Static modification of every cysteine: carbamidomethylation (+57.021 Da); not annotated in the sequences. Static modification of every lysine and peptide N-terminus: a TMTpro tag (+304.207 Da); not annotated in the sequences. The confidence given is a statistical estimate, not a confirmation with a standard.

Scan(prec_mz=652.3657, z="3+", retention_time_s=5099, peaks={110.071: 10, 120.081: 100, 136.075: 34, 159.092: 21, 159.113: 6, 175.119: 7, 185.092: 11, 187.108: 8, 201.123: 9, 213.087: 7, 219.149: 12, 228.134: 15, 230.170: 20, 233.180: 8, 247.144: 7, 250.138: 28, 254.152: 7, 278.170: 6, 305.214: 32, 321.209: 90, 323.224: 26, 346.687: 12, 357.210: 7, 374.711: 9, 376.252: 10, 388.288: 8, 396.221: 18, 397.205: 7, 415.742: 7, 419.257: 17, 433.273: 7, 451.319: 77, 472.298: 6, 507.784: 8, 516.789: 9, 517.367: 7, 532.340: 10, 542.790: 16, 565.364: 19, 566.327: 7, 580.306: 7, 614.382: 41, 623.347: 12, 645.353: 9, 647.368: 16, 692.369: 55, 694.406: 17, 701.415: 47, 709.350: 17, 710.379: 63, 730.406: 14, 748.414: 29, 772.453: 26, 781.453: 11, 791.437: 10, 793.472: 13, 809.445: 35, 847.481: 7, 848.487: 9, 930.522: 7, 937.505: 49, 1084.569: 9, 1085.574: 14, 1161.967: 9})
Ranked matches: {"NFGSVQFVASYK": "99%"}
Chemical formula: C79[13C]14H141N17[15N]4O24
Theoretical neutral mass: 1954.0809 Da
Share of listed intensity explained: 54%
Backbone bonds with an ion: 11 of 11
Protein: Lactadherin (MFGE8, Q08431)
Taxon: Homo sapiens
Fragment matches: 120.081 imm(F), 136.075 imm(Y), 159.113 int. SV-CO, 187.108 int. SV, 219.149 int. FV-CO, 228.134 int. VQ, 247.144 int. FV, 305.214 tag ion, 419.257 b1, 451.319 y1, 566.327 b2, 614.382 y2, 623.347 b3, 692.369 b4-H2O, 701.415 y3, 710.379 b4, 772.453 y4, 781.453 a5, 791.437 b5-H2O, 809.445 b5, 937.505 b6, 1084.569 b7

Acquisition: Taxon: Homo sapiens. Protease: trypsin. Acquisition: HCD on Orbitrap Exploris 480.